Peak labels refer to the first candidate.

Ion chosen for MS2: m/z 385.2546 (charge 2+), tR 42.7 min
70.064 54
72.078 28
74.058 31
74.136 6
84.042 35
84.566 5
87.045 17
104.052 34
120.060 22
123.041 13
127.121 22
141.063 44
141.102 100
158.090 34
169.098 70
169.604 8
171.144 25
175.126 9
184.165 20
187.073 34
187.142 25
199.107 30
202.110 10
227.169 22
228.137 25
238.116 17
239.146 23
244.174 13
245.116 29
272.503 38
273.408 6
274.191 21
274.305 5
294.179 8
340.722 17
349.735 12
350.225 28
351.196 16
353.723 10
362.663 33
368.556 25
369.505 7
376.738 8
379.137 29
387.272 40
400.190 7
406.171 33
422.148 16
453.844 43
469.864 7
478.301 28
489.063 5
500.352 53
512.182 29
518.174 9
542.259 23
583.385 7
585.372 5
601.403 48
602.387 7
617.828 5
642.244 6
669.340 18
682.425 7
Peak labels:
| m/z | ion |
|---|---|
| 70.06 | imm(P) |
| 141.10 | a2 |
| 158.09 | y1-NH3 |
| 169.10 | b2 |
| 274.19 | y2 |
| 340.72 | y6-H2O 2+ |
| 349.74 | y6 2+ |
| 376.74 | parent-NH3 2+ |
| 387.27 | y3 |
| 478.30 | b5-H2O |
| 500.35 | y4 |
| 583.39 | y5-H2O |
| 601.40 | y5 |
Interpretation: APTLLVR - 0.90
Mods: none | Formula: C35H64N10O9 | Bond coverage: 5 of 6 | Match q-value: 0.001 | From protein: Putative respiratory nitrate reductase subunit Rieske (narB, I3R9N2) | Taxon: Haloferax mediterranei | Observed mass: 768.495 Da

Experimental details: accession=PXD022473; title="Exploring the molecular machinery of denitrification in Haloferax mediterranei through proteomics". Sample origin: Haloferax mediterranei ATCC 33500. Recorded for this sample: strain: R-4 (ATCC 33500); material: membrane fraction (detergent micelles); genotype: wild type; treatment: anaerobic with 50 mM nitrate (denitrifying); time: 6 days anaerobic incubation; medium: 20% salt water with 0.5% yeast extract; extract: Triton X-100 solubilised membrane proteins; method: reversed-phase peptide LC, positive ESI QTOF, Auto MS/MS. Proteins were digested with trypsin. Fragmented by CID.